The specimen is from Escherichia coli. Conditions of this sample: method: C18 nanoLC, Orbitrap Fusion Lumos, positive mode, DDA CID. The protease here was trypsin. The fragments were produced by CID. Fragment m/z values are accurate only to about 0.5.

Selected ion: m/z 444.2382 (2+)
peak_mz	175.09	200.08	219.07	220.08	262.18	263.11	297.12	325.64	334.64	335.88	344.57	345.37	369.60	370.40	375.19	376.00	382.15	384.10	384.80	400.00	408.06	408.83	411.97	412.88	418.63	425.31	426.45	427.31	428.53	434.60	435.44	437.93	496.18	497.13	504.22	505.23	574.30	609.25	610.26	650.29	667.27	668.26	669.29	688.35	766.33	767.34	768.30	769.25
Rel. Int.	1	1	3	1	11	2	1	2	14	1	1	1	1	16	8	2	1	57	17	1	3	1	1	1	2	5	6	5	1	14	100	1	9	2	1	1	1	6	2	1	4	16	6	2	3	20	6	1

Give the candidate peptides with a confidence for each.
QANQALSR - 95%

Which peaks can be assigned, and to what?
- 262.18: y2 +SR
- 375.19: y3 +L
- 688.35: y6 +NQA
- 425.31: b4-17
- 496.18: b5-17
- 609.25: b6-17
- 435.44: precursor-18^2
- 376.00: y3 M+1
- 497.13: b5-17 M+1
- 610.26: b6-17 M+1

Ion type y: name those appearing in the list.
y2, y3 and y6.

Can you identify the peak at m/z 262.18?
m/z 262.18 is assigned as y2, that is, the last 2 residues (SR), charge 1+.

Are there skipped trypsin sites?
None.